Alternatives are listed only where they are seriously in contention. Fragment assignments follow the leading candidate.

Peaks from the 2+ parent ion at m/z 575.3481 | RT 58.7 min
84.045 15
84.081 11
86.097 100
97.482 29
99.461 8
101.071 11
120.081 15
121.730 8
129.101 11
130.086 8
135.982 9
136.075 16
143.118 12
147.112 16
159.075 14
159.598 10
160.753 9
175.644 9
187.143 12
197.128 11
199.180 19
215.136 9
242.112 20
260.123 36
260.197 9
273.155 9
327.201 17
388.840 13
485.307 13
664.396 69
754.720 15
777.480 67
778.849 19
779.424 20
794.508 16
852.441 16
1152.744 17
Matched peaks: 147.112 y1+, 260.197 y2+, 664.396 y6+, 777.480 y7+, 159.075 b2+, 260.123 b3+, 129.101 y1-H2O+, 130.086 y1-NH3+, 242.112 b3-H2O+, 187.143 int TL-CO, 197.128 int TL-H2O, 215.136 int TL, 84.081 imm. K-NH3, 86.097 imm. L/I, 136.075 imm. Y
Putative peptide: TGTLIAAYVIK, probability 0.99
PTMs: none
Monoisotopic mass: 1148.6805 Da
Share of listed intensity explained: 57%
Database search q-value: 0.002
Residues the ladder does not order: T1-G2, A6-V9

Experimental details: The sample under study is from Paramecium tetraurelia. The study asks how the Paramecium PiggyMac (Pgm) domesticated transposase and its PgmL partners are targeted during programmed DNA elimination. Proximity labelling proteomes of Pgm and PgmL4a revealed condensin I subunits, and immunoprecipitations of a developmental condensin tested its physical links to the cleavage machinery. The proteins had been digested by trypsin. The spectra were recorded on timsTOF Pro 2.